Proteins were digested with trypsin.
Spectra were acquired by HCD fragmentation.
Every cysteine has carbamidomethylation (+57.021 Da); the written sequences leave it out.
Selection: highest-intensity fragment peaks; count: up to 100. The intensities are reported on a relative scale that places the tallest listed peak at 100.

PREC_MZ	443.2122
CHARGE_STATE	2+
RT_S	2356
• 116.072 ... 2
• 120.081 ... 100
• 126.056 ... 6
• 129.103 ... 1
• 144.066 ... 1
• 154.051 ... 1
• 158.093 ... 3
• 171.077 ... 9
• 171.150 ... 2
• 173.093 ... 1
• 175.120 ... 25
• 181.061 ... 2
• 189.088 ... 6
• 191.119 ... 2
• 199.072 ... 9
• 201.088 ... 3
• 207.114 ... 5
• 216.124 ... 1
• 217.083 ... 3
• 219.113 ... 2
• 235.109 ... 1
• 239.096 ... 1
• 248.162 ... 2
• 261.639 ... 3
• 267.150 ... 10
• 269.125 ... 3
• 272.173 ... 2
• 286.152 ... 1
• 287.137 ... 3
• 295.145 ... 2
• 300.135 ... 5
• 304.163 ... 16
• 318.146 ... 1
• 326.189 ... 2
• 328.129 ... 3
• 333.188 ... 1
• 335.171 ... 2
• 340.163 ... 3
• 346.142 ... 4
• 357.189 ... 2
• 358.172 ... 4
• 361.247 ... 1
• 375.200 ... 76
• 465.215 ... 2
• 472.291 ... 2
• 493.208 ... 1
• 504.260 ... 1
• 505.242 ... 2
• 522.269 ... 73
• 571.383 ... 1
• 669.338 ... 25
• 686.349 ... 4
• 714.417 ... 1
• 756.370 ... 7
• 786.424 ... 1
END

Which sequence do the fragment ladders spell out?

A neutral mass of 884.410 Da follows from the precursor at m/z 443.2122 with charge 2+.

For the y series, read from the C-terminus and start from water plus a proton (19.018):
y1 175.120: +156.102 = R
y2 304.163: +129.043 = E
y3 375.200: +71.037 = A
y4 522.269: +147.069 = F
y5 669.338: +147.069 = F
y6 756.370: +87.032 = S
Spacing between the final y ion and MH+: 129.05 = E

The matching sequence is ESFFAER, which has a calculated mass of 884.403 Da.

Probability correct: 0.99
Fragment ions: 120.081 is Imm-F, 375.200 is y3, 522.269 is y4, 669.338 is y5, 175.120 is y1, 304.163 is y2, 267.150 is int(FF-CO), 199.072 is b2-H2O, 756.370 is y6, 189.088 is a2, 207.114 is int(SF-CO), 358.172 is y3-NH3, 346.142 is b3-H2O, 158.093 is y1-NH3, 261.639 is y4^2, 217.083 is b2, 287.137 is y2-NH3, 201.088 is int(AE), 505.242 is y4-NH3, 219.113 is int(FA), 295.145 is int(FF), 335.171 is y5^2, 357.189 is y3-H2O, 191.119 is int(FA-CO), 286.152 is y2-H2O, 235.109 is int(SF), 173.093 is int(AE-CO), 493.208 is b4-H2O, 504.260 is y4-H2O